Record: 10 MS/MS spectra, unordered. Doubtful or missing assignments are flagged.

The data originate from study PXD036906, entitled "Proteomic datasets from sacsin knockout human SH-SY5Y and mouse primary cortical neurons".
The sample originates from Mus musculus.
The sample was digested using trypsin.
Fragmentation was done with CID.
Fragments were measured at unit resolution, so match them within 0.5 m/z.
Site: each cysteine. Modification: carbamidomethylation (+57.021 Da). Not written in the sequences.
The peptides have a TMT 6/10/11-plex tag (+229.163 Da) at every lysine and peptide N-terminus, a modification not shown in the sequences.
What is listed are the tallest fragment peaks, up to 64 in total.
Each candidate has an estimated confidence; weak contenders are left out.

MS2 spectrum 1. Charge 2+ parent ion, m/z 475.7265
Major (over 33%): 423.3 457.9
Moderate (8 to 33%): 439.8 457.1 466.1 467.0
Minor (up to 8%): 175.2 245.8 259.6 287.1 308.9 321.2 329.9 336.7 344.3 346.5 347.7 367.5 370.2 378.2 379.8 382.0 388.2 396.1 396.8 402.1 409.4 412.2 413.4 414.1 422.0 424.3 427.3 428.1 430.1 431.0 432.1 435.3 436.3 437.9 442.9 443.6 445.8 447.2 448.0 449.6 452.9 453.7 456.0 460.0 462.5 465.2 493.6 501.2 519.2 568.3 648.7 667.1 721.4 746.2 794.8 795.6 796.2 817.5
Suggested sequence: no peptide assigned
Neutral mass: 949.438 Da

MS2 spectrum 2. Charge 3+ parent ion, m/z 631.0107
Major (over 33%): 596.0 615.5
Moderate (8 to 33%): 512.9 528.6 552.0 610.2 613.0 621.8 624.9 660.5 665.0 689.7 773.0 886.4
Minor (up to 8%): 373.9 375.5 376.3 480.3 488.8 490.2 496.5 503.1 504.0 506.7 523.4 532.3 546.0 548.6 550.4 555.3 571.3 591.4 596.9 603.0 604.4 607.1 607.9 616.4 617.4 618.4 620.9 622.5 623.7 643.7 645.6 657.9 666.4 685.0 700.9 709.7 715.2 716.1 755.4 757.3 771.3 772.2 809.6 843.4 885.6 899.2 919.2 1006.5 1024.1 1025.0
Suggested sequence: unidentified
Neutral mass: 1890.010 Da

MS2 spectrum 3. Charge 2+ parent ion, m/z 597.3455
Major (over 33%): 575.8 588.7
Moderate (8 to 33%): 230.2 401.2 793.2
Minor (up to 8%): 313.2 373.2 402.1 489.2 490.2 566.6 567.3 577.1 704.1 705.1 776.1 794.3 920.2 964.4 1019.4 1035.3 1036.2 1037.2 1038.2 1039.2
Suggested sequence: no confident match
Neutral mass: 1192.676 Da

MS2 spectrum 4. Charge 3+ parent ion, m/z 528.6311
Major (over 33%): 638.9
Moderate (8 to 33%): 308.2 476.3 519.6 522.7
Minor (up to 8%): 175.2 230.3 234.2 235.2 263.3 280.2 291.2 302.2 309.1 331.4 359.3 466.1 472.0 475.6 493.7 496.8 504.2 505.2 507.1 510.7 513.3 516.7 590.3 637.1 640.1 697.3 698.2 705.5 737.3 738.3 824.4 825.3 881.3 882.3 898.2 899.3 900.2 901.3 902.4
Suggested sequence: unassigned
Neutral mass: 1582.871 Da

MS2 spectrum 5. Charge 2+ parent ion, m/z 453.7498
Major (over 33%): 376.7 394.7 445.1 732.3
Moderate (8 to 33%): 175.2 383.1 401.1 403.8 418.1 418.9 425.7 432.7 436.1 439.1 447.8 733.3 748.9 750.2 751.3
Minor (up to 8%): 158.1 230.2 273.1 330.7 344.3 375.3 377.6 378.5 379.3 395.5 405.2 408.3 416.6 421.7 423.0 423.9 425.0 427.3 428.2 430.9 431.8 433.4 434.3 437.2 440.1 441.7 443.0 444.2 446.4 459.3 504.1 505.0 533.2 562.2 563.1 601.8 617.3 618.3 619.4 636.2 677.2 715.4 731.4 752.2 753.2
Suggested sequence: unknown
Neutral mass: 905.485 Da

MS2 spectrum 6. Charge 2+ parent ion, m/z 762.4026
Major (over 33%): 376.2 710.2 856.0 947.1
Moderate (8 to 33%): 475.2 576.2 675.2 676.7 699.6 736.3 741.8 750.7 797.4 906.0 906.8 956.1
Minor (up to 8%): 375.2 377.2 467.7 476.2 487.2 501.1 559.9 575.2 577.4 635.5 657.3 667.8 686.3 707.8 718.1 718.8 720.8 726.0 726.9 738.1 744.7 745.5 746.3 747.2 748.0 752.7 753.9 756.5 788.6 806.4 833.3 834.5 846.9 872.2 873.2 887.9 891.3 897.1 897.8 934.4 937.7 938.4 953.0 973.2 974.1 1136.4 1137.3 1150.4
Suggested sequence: unidentified
Neutral mass: 1522.791 Da

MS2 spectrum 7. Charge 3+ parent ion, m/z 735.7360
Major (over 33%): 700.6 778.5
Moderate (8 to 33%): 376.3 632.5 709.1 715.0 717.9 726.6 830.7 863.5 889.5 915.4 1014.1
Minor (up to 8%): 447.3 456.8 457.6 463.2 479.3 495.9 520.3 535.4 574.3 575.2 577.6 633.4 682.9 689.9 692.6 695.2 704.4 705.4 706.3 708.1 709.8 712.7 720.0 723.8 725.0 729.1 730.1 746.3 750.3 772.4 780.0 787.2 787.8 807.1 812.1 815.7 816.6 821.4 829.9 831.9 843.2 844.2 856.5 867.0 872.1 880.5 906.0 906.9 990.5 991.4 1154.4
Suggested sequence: NISVNVLDCDTIGQAK, 0.85
Molecular formula: C88[13C]8H163N23[15N]2O31S
Mass error: -0.7 ppm
Protein's organism: Mus musculus
Neutral mass: 2204.186 Da
Peak labels:
ion	m/z
y1	376.3
y2	447.3
y4	632.5
y4 M+1	633.4
y11++	725.0
b12-H2O++	778.5
b6	856.5
b15++	915.4

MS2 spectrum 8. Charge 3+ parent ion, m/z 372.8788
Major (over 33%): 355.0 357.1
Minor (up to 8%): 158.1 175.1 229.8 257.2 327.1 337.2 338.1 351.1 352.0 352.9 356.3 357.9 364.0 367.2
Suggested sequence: not identified
Neutral mass: 1115.615 Da

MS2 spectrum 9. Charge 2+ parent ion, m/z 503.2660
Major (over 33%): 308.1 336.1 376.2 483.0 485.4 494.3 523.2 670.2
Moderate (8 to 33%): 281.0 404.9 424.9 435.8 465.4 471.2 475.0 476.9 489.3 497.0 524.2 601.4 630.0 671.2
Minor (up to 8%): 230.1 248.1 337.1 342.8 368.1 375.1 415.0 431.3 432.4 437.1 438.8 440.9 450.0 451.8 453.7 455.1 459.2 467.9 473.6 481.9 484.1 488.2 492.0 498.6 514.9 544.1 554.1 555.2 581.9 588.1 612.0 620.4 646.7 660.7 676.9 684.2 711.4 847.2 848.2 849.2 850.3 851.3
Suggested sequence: unidentified
Neutral mass: 1004.517 Da

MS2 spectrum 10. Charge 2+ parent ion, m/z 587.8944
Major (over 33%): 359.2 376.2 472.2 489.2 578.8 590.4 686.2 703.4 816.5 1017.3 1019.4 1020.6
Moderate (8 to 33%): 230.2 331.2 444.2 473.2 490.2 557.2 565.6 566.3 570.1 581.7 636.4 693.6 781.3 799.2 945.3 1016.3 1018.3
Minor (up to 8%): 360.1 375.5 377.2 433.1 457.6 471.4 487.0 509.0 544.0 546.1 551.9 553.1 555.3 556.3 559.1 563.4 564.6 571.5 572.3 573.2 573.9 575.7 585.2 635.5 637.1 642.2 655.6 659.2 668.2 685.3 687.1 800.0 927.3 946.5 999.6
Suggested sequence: none found
Neutral mass: 1173.774 Da